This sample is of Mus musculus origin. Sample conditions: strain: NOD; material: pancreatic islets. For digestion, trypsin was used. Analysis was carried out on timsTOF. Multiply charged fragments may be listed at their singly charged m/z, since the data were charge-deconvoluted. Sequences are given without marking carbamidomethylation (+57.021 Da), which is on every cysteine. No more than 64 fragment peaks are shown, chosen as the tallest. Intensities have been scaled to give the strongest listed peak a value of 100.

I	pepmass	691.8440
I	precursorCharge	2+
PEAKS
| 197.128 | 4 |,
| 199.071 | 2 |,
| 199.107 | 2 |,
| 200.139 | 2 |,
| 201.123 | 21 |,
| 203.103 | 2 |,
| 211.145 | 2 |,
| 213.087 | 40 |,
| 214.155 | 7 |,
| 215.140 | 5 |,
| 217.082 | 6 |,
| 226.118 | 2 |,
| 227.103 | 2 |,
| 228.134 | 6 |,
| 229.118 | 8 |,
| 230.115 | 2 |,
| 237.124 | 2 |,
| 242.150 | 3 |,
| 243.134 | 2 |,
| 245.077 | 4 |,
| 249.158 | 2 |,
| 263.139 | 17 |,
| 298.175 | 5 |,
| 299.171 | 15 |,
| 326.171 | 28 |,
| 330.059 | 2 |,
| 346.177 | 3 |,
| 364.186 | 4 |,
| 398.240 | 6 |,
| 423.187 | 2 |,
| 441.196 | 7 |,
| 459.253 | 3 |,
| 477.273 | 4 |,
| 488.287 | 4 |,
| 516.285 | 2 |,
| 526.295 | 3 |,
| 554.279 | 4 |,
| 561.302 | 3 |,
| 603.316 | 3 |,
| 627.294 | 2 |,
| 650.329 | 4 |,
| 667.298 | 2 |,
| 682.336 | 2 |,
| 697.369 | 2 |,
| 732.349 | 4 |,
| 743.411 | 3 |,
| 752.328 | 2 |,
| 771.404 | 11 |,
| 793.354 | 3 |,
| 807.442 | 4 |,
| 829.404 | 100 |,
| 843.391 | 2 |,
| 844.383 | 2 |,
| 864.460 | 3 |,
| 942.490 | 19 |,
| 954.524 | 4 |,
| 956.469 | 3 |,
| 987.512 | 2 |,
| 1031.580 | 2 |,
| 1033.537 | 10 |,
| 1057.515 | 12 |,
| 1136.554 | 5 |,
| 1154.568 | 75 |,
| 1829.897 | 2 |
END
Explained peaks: y4 488.287; y5 603.316; y6 732.349; y7 829.404; y8 942.490; y9 1057.515; y10 1154.568; b2 229.118; b3 326.171; b4 441.196; b5 554.279; y10-H2O 1136.554; b4-H2O 423.187; a2 201.123; a3 298.175; internal PE-CO 199.107; internal LP 211.145; internal PD 213.087; internal EL-CO 215.140; internal ED-CO 217.082; internal PE 227.103; internal EL 243.134; internal ED 245.077; internal PDLPED 667.298
Proposed peptide: DLPDLPEDELAR
Certainty: 0.99
Modifications: none
Precursor error: +0.7 ppm
Cleavages seen: 7 of 11
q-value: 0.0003
Species: Mus musculus
Precursor neutral mass: 1381.673 Da
Order taken from the database: D1-L2, E9-R12